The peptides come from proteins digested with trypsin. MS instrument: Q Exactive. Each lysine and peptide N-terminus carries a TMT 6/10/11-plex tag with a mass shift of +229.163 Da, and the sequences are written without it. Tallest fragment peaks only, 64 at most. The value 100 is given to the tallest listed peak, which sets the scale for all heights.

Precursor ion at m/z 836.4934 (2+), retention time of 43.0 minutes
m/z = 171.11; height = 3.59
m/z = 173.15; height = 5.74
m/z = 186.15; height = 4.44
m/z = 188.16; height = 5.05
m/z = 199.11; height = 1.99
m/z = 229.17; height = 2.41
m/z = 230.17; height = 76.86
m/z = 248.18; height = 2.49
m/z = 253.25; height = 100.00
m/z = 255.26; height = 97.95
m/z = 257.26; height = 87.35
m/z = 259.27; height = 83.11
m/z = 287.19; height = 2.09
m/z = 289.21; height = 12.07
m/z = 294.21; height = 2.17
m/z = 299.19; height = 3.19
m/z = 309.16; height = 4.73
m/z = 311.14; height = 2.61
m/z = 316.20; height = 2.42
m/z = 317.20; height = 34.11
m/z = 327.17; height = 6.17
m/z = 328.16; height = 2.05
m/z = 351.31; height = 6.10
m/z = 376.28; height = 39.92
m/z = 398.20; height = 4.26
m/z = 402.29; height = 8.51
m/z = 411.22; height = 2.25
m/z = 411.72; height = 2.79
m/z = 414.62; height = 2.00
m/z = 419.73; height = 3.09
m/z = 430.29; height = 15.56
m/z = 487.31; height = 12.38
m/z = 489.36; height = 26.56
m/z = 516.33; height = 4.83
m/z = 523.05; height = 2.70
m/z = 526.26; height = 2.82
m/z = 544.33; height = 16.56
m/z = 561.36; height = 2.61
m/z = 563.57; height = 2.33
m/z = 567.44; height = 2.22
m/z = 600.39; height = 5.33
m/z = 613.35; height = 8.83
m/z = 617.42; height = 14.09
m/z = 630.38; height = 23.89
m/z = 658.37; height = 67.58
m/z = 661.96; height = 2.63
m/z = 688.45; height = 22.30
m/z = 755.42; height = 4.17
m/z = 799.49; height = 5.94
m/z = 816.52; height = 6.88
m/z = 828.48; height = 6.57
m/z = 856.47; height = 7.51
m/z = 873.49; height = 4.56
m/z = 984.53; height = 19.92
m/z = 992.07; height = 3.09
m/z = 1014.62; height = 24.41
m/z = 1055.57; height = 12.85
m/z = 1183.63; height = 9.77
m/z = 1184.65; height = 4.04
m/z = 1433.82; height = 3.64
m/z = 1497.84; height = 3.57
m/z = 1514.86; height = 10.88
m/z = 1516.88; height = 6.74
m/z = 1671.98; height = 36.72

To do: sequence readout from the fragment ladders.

The precursor m/z of 836.4934 at charge 2+ translates to a neutral mass of 1670.972 Da.

y ions, from the C-terminus, starting at water plus a proton (19.018):
y1 376.28: +357.26 = K(+229.16)
y2 489.36: +113.08 = L/I
y3 617.42: +128.06 = Q
y4 688.45: +71.03 = A
y5 816.52: +128.07 = Q
y7 1014.62: +198.10 = maybe P + T; order not shown
From the final y ion to the full peptide (MH+): 657.36 = a gap, left open

Starting from a proton (1.007), the b series reads from the N-terminus:
b1 317.20: +316.19 = S with the terminal +229.16
b2 430.29: +113.09 = L/I
b3 487.31: +57.02 = G
b4 544.33: +57.02 = G
b5 658.37: +114.04 = N
b6 755.42: +97.05 = P
b7 856.47: +101.05 = T
b8 984.53: +128.06 = Q
b9 1055.57: +71.04 = A
b10 1183.63: +128.06 = Q
Between the last b ion and the whole peptide (MH+ - H2O): 470.34 = maybe K(+229.16) + L/I; order not shown

The matched peptide reads SLGGNPTQAQLK and has a calculated mass of 1670.972 Da. The ladders do not distinguish L from I.

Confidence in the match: 99%
Peak identities:
whole tag 230.17
b5 658.37
y1 376.28
p 1671.98
b1 317.20
y2 489.36
y7 1014.62
a5 630.38
y4 688.45
b8 984.53
b4 544.33
b2 430.29
y3 617.42
b9 1055.57
b3 487.31
a1 289.21
b10 1183.63
a2 402.29
b7 856.47
y5 816.52
a7 828.48
internal PTQ 327.17
y5-17 799.49
y3-17 600.39
a4 516.33
internal PTQ-18 309.16
internal PTQA 398.20
b6 755.42
internal PTQAQ 526.26
internal QAQ 328.16